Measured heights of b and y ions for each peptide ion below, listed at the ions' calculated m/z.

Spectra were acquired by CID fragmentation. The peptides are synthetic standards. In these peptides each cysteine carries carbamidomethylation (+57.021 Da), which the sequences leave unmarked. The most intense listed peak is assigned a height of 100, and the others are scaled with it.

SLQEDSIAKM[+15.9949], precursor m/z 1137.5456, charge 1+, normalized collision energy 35
-----
329.182=5% (b3)
365.185=37% (y3)
458.225=9% (b4)
478.269=17% (y4)
565.301=49% (y5)
573.251=28% (b5)
660.284=42% (b6)
680.328=26% (y6)
773.368=56% (b7)
809.371=31% (y7)
844.405=100% (b8)
937.430=12% (y8)
972.500=47% (b9)
1050.514=1% (y9)
-----

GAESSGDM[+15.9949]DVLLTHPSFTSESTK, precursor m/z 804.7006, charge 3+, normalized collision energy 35
-----
248.160=1% (y2)
258.108=1% (b3)
276.137=1% (y5++)
335.193=1% (y3)
345.140=2% (b4)
400.195=1% (y7++)
432.173=3% (b5)
464.235=1% (y4)
489.194=1% (b6)
492.238=1% (y9++)
551.267=1% (y5)
560.767=7% (y10++)
604.221=1% (b7)
611.291=7% (y11++)
652.315=1% (y6)
667.833=18% (y12++)
715.317=2% (b14++)
724.375=17% (y13++)
751.256=3% (b8)
773.909=8% (y14++)
799.383=1% (y7)
831.423=9% (y15++)
866.283=1% (b9)
886.415=1% (y8)
904.940=13% (y16++)
931.417=1% (b18++)
962.454=20% (y17++)
965.352=2% (b10)
974.933=1% (b19++)
983.468=11% (y9)
990.965=100% (y18++)
1034.481=80% (y19++)
1039.455=3% (b20++)
1077.997=84% (y20++)
1078.436=84% (b11)
1120.527=2% (y10)
1133.494=6% (b22++)
1142.518=8% (y21++)
1178.036=1% (y22++)
1191.520=1% (b12)
1221.575=2% (y11)
1292.568=1% (b13)
1334.659=1% (y12)
1429.626=1% (b14)
1447.743=1% (y13)
1546.811=1% (y14)
-----

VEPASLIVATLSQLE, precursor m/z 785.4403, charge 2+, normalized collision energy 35
-----
229.118=1% (b2)
261.145=8% (y2)
326.171=1% (b3)
389.203=3% (y3)
397.208=3% (b4)
476.235=19% (y4)
484.240=3% (b5)
589.319=25% (y5)
597.324=18% (b6)
690.367=66% (y6)
710.408=69% (b7)
761.404=100% (y7)
809.477=89% (b8)
860.472=77% (y8)
880.514=68% (b9)
973.556=18% (y9)
981.562=24% (b10)
1086.641=4% (y10)
1094.646=18% (b11)
1173.672=6% (y11)
1181.678=5% (b12)
1244.710=1% (y12)
1309.736=20% (b13)
1341.762=1% (y13)
1422.820=7% (b14)
1470.805=1% (y14)
-----

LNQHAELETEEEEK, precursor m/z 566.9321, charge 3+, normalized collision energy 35
-----
203.103=1% (y3++)
228.134=7% (b2)
247.130=1% (b4++)
267.624=1% (y4++)
276.155=14% (y2)
282.648=1% (b5++)
332.145=1% (y5++)
347.169=12% (b6++)
356.193=2% (b3)
382.669=22% (y6++)
403.711=18% (b7++)
405.198=9% (y3)
447.190=4% (y7++)
468.233=32% (b8++)
493.252=6% (b4)
503.732=13% (y8++)
518.757=23% (b9++)
534.241=30% (y4)
564.289=1% (b5)
583.278=9% (b10++)
603.772=2% (y10++)
647.799=4% (b11++)
663.283=41% (y5)
672.302=5% (y11++)
693.331=41% (b6)
712.320=12% (b12++)
736.331=21% (y12++)
764.331=100% (y6)
776.842=9% (b13++)
793.352=39% (y13++)
806.416=24% (b7)
893.373=27% (y7)
935.458=19% (b8)
1006.458=7% (y8)
1036.506=2% (b9)
1135.500=1% (y9)
1165.548=1% (b10)
1206.537=1% (y10)
1294.591=1% (b11)
1343.596=1% (y11)
1423.634=1% (b12)
-----

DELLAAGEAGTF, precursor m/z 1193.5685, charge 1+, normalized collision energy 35
-----
358.161=1% (b3)
395.193=1% (y4)
471.245=1% (b4)
524.235=2% (y5)
542.282=4% (b5)
581.257=8% (y6)
613.319=14% (b6)
652.294=17% (y7)
670.341=9% (b7)
723.331=16% (y8)
799.383=45% (b8)
836.415=8% (y9)
870.420=68% (b9)
927.442=34% (b10)
949.499=6% (y10)
1028.490=100% (b11)
1078.542=6% (y11)
-----

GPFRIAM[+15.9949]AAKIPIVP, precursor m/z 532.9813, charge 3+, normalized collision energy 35
-----
215.139=1% (y2)
286.171=1% (b5++)
302.150=1% (b3)
328.223=1% (y3)
369.250=1% (y7++)
395.207=2% (b7++)
404.768=1% (y8++)
425.276=1% (y4)
430.726=1% (b8++)
458.251=1% (b4)
466.245=1% (b9++)
478.286=1% (y9++)
538.360=1% (y5)
570.346=1% (y11++)
571.335=1% (b5)
586.834=1% (b11++)
635.360=1% (b12++)
642.372=6% (b6)
648.397=1% (y12++)
666.455=1% (y6)
691.902=20% (b13++)
721.931=1% (y13++)
737.492=1% (y7)
741.437=100% (b14++)
770.458=1% (y14++)
789.408=9% (b7)
808.529=1% (y8)
860.445=7% (b8)
931.482=3% (b9)
955.565=1% (y9)
1059.577=1% (b10)
1139.686=1% (y11)
1172.661=1% (b11)
-----

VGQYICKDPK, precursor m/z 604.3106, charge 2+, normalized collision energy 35
-----
244.166=43% (y2)
285.156=1% (b3)
324.163=1% (y5++)
359.193=1% (y3)
448.219=1% (b4)
462.236=1% (y7++)
482.731=1% (b8++)
487.287=1% (y4)
526.266=1% (y8++)
531.258=1% (b9++)
554.776=1% (y9++)
561.303=1% (b5)
647.318=2% (y5)
721.334=1% (b6)
760.402=2% (y6)
849.429=2% (b7)
923.466=2% (y7)
964.456=100% (b8)
1051.524=1% (y8)
1061.508=1% (b9)
1108.546=1% (y9)
-----

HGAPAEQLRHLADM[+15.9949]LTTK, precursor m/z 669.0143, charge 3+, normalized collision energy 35
-----
195.088=3% (b2)
248.160=19% (y2)
266.125=12% (b3)
282.132=2% (b6++)
305.167=1% (y5++)
346.162=1% (b7++)
349.208=4% (y3)
363.178=1% (b4)
398.199=3% (y7++)
434.215=2% (b5)
462.292=3% (y4)
480.754=6% (b9++)
523.271=4% (y9++)
549.284=3% (b10++)
563.257=8% (b6)
601.322=6% (y10++)
609.328=25% (y5)
691.316=2% (b7)
698.858=24% (b13++)
721.893=8% (y12++)
724.355=5% (y6)
772.375=7% (b14++)
786.414=4% (y13++)
795.392=9% (y7)
804.400=4% (b8)
821.933=6% (y14++)
828.917=9% (b15++)
870.459=100% (y15++)
879.441=7% (b16++)
905.978=36% (y16++)
908.476=5% (y8)
929.965=7% (b17++)
934.488=57% (y17++)
960.501=3% (b9)
1045.535=2% (y9)
1210.644=1% (b11)
1396.708=1% (b13)
-----

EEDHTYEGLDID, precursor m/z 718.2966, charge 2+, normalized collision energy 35
-----
247.129=8% (y2)
259.092=1% (b2)
362.156=10% (y3)
374.119=1% (b3)
452.670=1% (b7++)
475.240=1% (y4)
481.180=1% (b8++)
511.178=1% (b4)
531.741=1% (y9++)
532.261=6% (y5)
537.722=6% (b9++)
589.254=1% (y10++)
595.236=100% (b10++)
612.226=2% (b5)
651.778=95% (b11++)
661.304=10% (y6)
775.289=10% (b6)
824.367=2% (y7)
904.332=18% (b7)
925.415=2% (y8)
961.353=4% (b8)
1062.474=1% (y9)
1074.438=45% (b9)
1177.501=1% (y10)
1189.464=59% (b10)
1302.548=1% (b11)
-----

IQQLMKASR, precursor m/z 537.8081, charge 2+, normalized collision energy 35
-----
175.119=14% (y1)
231.145=2% (y4++)
242.150=32% (b2)
262.151=10% (y2)
333.188=22% (y3)
353.207=9% (y6++)
370.208=19% (b3)
407.236=6% (b7++)
417.237=46% (y7++)
450.752=4% (b8++)
461.283=21% (y4)
481.266=37% (y8++)
483.293=17% (b4)
592.324=40% (y5)
614.333=17% (b5)
705.408=49% (y6)
742.428=3% (b6)
813.465=23% (b7)
833.466=100% (y7)
900.497=9% (b8)
961.525=2% (y8)
-----

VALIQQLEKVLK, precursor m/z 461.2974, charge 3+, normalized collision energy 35
-----
130.602=1% (y2++)
147.113=1% (y1)
171.113=22% (b2)
244.184=1% (y4++)
260.197=1% (y2)
284.197=8% (b3)
308.705=1% (y5++)
359.265=1% (y3)
365.247=1% (y6++)
397.281=3% (b4)
429.276=2% (y7++)
487.360=1% (y4)
493.306=13% (y8++)
512.313=1% (b9++)
525.340=1% (b5)
561.848=1% (b10++)
606.390=100% (y10++)
616.403=1% (y5)
618.390=1% (b11++)
641.908=63% (y11++)
653.398=1% (b6)
729.487=1% (y6)
766.482=1% (b7)
857.545=1% (y7)
895.525=1% (b8)
985.604=1% (y8)
1023.620=1% (b9)
1122.688=1% (b10)
-----

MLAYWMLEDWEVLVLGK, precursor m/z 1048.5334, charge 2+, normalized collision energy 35
-----
316.169=7% (b3)
317.218=16% (y3)
416.287=25% (y4)
472.284=3% (y8++)
479.232=9% (b4)
529.371=19% (y5)
529.798=19% (y9++)
594.319=5% (y10++)
628.439=10% (y6)
665.312=24% (b5)
716.381=6% (y12++)
757.482=16% (y7)
796.352=51% (b6)
809.421=2% (y13++)
890.953=14% (y14++)
909.436=50% (b7)
926.471=15% (y15++)
943.561=37% (y8)
983.013=8% (y16++)
1058.588=32% (y9)
1153.506=11% (b9)
1187.631=100% (y10)
1300.715=59% (y11)
1339.585=12% (b10)
1431.755=60% (y12)
1468.628=14% (b11)
1567.696=15% (b12)
1617.834=38% (y13)
1680.780=19% (b13)
1779.849=24% (b14)
1780.898=26% (y14)
1851.935=6% (y15)
1892.932=16% (b15)
1949.954=4% (b16)
-----

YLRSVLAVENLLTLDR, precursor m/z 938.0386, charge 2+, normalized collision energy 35
-----
277.155=2% (b2)
290.146=1% (y2)
403.230=3% (y3)
433.256=8% (b3)
451.777=5% (b8++)
487.269=3% (y8++)
504.278=5% (y4)
516.298=4% (b9++)
520.288=7% (b4)
536.803=3% (y9++)
572.322=3% (y10++)
573.319=2% (b10++)
617.362=9% (y5)
619.356=6% (b5)
629.861=2% (b11++)
678.398=4% (y12++)
686.403=1% (b12++)
730.446=9% (y6)
732.440=13% (b6)
736.927=6% (b13++)
793.469=10% (b14++)
799.965=16% (y14++)
803.477=65% (b7)
844.489=39% (y7)
856.507=11% (y15++)
902.546=28% (b8)
973.531=21% (y8)
1031.588=38% (b9)
1072.600=26% (y9)
1143.637=41% (y10)
1145.631=19% (b10)
1256.721=35% (y11)
1258.715=17% (b11)
1355.789=20% (y12)
1371.799=19% (b12)
1442.821=49% (y13)
1472.847=6% (b13)
1585.931=4% (b14)
1598.922=1% (y14)
1700.958=100% (b15)
1712.006=1% (y15)
-----